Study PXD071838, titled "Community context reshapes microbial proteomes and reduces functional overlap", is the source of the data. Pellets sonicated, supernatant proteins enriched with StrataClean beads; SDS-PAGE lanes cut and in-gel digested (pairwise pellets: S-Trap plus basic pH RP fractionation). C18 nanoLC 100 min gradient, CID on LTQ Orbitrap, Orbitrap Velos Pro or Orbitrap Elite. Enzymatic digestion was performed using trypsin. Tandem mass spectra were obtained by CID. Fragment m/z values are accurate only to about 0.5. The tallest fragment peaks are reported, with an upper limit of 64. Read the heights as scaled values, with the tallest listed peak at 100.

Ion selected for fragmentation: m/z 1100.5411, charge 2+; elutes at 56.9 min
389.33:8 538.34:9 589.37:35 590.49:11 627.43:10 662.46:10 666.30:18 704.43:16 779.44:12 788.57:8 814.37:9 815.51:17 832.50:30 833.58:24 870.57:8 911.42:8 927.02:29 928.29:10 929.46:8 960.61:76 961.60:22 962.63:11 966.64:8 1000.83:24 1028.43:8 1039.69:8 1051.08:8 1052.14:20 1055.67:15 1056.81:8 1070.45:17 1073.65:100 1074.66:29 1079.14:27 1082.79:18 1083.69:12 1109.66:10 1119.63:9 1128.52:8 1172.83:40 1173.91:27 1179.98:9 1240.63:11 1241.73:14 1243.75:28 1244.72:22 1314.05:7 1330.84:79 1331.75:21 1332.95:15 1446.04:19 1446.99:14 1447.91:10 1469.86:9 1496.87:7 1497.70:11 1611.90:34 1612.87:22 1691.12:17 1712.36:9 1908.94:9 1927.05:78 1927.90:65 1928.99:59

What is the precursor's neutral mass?
2199.068 Da, calculated as (m/z − 1.00728) × 2.

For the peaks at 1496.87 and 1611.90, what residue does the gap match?
Peak-to-peak difference 115.03; matches aspartate (D), residue mass 115.03.

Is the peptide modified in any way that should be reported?
None.

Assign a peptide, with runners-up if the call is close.
VTFYDEDSAVLKQDTVDVR
Match probability: 99%

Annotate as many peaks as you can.
1073.65  y(9)
1330.84  y(12)
1927.05  b(17)
960.61  y(8)
1927.90  b(17)+i
1172.83  y(10)
589.37  y(5)
1611.90  b(14)
832.50  y(7)
927.02  y(16)^2
1074.66  y(9)+i
1243.75  y(11)
1173.91  y(10)+i
1000.83  y(17)^2
961.60  y(8)+i
1612.87  b(14)+i
1244.72  y(11)+i
1331.75  y(12)+i
1446.04  y(13)
666.30  y(12)^2
815.51  y(7)-NH3
704.43  y(6)
1055.67  y(9)-H2O
1446.99  y(13)+i
590.49  y(5)+i
1240.63  b(11)
1109.66  b(10)-H2O
814.37  y(7)-H2O
1908.94  b(17)-H2O
389.33  y(3)
1051.08  y(18)^2
870.57  b(7)
1028.43  b(9)
1496.87  b(13)

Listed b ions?
b7, b9, b11, b13, b14 and b17.

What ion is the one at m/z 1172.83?
The ion y(10) accounts for m/z 1172.83: the last 10 residues (VLKQDTVDVR), charge 1+.